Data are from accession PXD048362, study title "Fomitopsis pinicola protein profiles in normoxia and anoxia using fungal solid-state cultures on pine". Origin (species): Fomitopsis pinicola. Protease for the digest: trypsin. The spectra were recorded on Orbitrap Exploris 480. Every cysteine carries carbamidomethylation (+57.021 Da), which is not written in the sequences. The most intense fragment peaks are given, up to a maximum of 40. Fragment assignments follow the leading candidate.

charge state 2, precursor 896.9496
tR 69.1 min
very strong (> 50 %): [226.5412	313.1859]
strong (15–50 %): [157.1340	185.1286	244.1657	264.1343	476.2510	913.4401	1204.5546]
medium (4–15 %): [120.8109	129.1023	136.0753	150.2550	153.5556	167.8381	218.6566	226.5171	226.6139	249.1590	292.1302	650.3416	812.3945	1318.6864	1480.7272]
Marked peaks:
y1-H2O 129.1023
Y immonium 136.0753
a2 157.1340
b2 185.1286
y2 244.1657
int. QY-CO 264.1343
int. QY 292.1302
b3 313.1859
b4 476.2510
y7 812.3945
y8 913.4401
y10 1204.5546
Likeliest peptide: ALQYIYQTSGYNFPK [0.99]
Modified residues: none | Formula: C85H121N19O24 | Cleavages seen: 7 of 14 | From protein: Cytochrome P450 (FOMPIDRAFT_1160380, S8EC42) | Protein positions: 85-99